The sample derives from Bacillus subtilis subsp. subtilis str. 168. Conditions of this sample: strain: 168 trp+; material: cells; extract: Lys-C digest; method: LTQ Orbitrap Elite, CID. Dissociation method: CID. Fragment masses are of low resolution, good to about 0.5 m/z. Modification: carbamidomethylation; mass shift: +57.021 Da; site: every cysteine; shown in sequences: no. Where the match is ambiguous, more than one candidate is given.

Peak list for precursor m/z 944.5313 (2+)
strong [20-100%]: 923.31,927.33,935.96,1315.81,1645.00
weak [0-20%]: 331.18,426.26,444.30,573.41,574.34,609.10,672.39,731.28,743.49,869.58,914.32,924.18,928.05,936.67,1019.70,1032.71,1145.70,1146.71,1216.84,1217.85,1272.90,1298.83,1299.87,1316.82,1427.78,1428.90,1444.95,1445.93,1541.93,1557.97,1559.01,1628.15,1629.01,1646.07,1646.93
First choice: (+43.01)-AALEALTRYLAVELSPK 0.80; else something unlisted 0.20
Neutral mass: 1887.048 Da
Marked peaks: 331.18: y3, 426.26: y4-H2O, 444.30: y4, 573.41: y5, 574.34: y5 13C, 609.10: b11++, 672.39: y6, 731.28: y13++, 743.49: y7, 869.58: b8, 935.96: prec-H2O++, 1019.70: y9, 1032.71: b9, 1145.70: b10, 1146.71: b10 13C, 1216.84: b11, 1217.85: b11 13C, 1298.83: b12-NH3, 1299.87: b12-NH3 13C, 1315.81: b12, 1316.82: b12 13C, 1427.78: b13-NH3, 1428.90: b13-NH3 13C, 1444.95: b13, 1445.93: b13 13C, 1557.97: b14, 1559.01: b14 13C, 1645.00: b15, 1646.07: b15 13C